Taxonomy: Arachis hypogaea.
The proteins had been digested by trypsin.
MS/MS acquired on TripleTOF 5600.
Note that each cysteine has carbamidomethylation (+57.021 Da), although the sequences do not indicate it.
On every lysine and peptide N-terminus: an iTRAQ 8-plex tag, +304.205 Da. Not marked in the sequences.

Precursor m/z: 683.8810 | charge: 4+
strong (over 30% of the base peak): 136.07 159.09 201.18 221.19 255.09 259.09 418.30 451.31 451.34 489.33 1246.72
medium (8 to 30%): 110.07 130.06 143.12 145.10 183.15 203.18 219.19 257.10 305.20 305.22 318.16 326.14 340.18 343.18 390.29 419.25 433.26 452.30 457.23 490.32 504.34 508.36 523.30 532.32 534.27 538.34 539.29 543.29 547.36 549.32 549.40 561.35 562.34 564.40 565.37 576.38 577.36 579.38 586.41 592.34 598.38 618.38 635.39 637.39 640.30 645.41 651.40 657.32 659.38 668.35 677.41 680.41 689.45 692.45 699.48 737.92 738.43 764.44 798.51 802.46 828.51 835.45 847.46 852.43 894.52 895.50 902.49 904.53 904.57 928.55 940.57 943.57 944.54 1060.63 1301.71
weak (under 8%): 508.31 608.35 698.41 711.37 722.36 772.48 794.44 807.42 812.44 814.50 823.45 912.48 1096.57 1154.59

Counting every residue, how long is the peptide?
18 residues in total.

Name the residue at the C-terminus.
Residue: lysine (K).

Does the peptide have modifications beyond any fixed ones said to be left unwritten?
No modification to report.

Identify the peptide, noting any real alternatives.
LAPIEDWEDLWRPDLAGK (confidence 99%)

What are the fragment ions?
451.31 is y1; 579.38 is y3; 904.53 is y6; 1060.63 is y7; 1246.72 is y8; 680.41 is y9 2+; 737.92 is y10 2+; 418.30 is b1; 489.33 is b2; 699.48 is b4; 828.51 is b5; 562.34 is y3-NH3; 390.29 is a1; 340.18 is int. PIE; 738.43 is y10 2+ 13C

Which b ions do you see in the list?
b1, b2, b4 and b5.

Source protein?
Uncharacterized protein (Ahy_B10g100315, A0A444WWA2), residues 295 to 312 (shared; other genes: 1).

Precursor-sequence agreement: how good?
The expected m/z is 683.8771, making the error +5.6 ppm.

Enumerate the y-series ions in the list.
y1, y3, y6, y7, y8, y9 and y10.